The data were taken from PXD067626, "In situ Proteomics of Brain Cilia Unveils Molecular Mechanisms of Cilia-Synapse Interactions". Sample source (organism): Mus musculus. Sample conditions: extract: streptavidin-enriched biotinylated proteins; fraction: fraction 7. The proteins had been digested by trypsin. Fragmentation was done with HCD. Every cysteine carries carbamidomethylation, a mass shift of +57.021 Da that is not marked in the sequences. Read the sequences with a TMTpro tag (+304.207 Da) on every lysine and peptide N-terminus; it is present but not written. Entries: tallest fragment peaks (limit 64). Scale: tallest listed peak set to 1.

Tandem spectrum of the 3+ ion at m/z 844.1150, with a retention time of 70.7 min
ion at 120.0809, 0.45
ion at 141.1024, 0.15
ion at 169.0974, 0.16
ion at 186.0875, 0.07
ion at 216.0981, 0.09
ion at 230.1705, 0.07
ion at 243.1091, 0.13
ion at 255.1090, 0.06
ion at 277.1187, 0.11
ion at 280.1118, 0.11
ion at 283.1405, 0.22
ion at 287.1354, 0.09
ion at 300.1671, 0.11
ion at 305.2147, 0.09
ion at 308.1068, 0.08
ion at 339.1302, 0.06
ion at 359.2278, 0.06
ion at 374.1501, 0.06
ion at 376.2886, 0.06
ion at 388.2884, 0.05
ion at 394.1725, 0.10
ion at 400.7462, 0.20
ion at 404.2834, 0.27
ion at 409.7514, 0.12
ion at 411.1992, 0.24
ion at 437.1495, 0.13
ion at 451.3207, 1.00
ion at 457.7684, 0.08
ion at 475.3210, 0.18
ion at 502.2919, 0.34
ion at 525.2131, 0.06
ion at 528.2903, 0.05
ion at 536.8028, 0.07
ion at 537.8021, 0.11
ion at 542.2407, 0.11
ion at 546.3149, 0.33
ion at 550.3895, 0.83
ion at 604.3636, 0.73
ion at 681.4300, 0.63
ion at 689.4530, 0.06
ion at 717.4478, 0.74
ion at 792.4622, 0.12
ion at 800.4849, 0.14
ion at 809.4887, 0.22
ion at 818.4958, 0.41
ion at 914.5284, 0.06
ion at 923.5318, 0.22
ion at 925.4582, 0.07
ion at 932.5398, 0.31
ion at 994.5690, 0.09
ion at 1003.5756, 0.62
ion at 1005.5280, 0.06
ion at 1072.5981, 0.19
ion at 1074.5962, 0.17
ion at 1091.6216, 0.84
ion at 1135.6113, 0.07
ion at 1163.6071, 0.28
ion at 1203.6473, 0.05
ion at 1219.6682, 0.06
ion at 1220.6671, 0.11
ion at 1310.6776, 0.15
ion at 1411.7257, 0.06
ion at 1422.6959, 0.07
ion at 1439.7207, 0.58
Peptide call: VAEITNACFEPANQMVK
Probability correct: 99%
Formula: C98[13C]14H182N24[15N]4O33S2
Monoisotopic mass: 2529.3217 Da
Share of listed intensity explained: 87%
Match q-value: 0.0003
Cleavage: one end was not made by the enzyme
Fragment assignments: 451.3207: y1, 550.3895: y2, 681.4300: y3, 809.4887: y4, 923.5318: y5, 994.5690: y6, 1091.6216: y7, 546.3149: y7++, 1220.6671: y8, 404.2834: b1, 475.3210: b2, 604.3636: b3, 717.4478: b4, 818.4958: b5, 932.5398: b6, 1003.5756: b7, 1163.6071: b8, 1310.6776: b9, 1439.7207: b10, 792.4622: y4-NH3, 1074.5962: y7-NH3, 537.8021: y7-NH3++, 1203.6473: y8-NH3, 800.4849: b5-H2O, 914.5284: b6-H2O, 1422.6959: b10-NH3, 376.2886: a1, 689.4530: a4, 1135.6113: a8, 1411.7257: a10, 141.1024: int(PA-CO), 169.0974: int(PA), 186.0875: int(NA), 216.0981: int(TN), 243.1091: int(NQ), 277.1187: int(FE), 280.1118: int(CF-CO), 283.1405: int(PAN), 287.1354: int(TNA), 308.1068: int(CF), 374.1501: int(NQM), 411.1992: int(PANQ), 437.1495: int(CFE), 542.2407: int(PANQM), 120.0809: immonium F, 305.2147: tag ion